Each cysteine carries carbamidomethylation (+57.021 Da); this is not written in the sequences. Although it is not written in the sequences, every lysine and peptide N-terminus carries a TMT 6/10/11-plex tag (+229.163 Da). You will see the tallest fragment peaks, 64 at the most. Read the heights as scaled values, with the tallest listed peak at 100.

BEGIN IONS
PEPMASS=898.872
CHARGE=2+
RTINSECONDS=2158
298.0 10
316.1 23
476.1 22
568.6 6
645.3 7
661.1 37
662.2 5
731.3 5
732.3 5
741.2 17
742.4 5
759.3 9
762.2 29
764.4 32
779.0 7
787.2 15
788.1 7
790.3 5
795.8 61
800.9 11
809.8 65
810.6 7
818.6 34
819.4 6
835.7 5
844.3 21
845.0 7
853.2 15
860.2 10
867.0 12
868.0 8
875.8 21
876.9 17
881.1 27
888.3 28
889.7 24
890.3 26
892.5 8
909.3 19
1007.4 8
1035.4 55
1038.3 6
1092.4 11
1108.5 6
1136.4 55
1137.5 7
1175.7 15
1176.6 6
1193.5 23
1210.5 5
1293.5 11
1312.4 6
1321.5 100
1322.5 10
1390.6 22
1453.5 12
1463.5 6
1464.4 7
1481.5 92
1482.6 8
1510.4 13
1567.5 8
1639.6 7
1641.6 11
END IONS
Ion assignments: y2 +HC (316.1), y3 +C (476.1), y5 +GQ (661.1), y6 +T (762.2), y7 +F (909.3), y8 +E (1038.3), y10 +CN (1312.4), y12 +PT (1510.4), b4 (645.3), b5 +N (759.3), b6 +E (888.3), b7 +F (1035.4), b8 +T (1136.4), b9 +G (1193.5), b10 +Q (1321.5), b11 +C (1481.5), b12^2 +H (809.8), y2-18 (298.0), b5-18 (741.2), b11-18 (1463.5), b11-17 (1464.4), a5 (731.3), a7 (1007.4), a8 (1108.5), a10 (1293.5), a11 (1453.5), p-18^2 (889.7), y5 iso1 (662.2), b8 iso1 (1137.5), b10 iso1 (1322.5), b11 iso1 (1482.6)
Putative peptide: GPTCNEFTGQCHC
P(correct): 99%
Modified residues: only the fixed ones | Theoretical neutral mass: 1795.7279 Da | Share of listed intensity explained: 61% | Bond coverage: 11 of 12 | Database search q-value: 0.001 | Source protein: Laminin subunit beta-2 (LAMB2, P55268) | Position in protein: 1104-1116 | Taxon: Homo sapiens | Cleavage: one end was not made by the enzyme | Residues the ladder does not order: P2-T3

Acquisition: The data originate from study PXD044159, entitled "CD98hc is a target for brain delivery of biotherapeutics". The sample originates from Homo sapiens. Protease used: trypsin. Measured on Orbitrap Fusion (CID). Fragment tolerance: 0.5 m/z.